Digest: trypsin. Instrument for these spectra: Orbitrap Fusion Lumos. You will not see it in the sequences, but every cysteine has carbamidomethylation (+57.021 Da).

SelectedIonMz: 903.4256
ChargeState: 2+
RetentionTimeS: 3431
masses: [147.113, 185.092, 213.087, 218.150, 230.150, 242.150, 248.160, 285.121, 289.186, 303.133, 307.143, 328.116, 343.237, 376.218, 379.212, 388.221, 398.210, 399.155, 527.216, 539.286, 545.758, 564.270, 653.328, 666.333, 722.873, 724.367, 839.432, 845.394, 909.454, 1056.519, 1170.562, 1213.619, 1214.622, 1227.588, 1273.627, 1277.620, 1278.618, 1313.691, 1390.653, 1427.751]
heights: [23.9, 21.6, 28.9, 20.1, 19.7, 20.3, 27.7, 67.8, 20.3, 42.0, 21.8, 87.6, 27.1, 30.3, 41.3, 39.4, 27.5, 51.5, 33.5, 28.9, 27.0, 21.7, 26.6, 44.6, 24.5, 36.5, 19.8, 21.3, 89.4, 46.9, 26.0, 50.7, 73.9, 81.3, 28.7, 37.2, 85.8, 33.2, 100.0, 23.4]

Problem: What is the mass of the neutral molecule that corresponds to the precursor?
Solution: 1804.837 Da, where the mass equals 2 times (m/z − 1.00728).

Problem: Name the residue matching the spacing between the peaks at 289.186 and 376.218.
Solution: Gap of 87.032 observed, consistent with residue mass 87.032 for serine (S).

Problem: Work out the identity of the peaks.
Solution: 147.113 [y1 +K], 218.150 [y2 +A], 289.186 [y3 +A], 376.218 [y4 +S], 539.286 [y5 +Y], 653.328 [y6 +N], 724.367 [y7 +A], 909.454 [y9 +GQ], 1056.519 [y10 +F], 1170.562 [y11 +N], 1227.588 [y12 +G], 1390.653 [y13 +Y], 303.133 [b4], 285.121 [b4-H2O], 398.210 [b5-H2O]

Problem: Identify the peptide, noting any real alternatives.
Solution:
* SASGIYGNFGQANYSAAK	almost certain

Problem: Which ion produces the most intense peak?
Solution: m/z 1390.653: y13, the last 13 residues (YGNFGQANYSAAK), charge 1+.

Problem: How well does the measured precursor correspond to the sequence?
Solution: theoretical_mz=903.4263; error=-0.8 ppm.

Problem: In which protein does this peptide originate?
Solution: Peroxisomal multifunctional enzyme type 2 (HSD17B4, P51659), residues 151 to 168.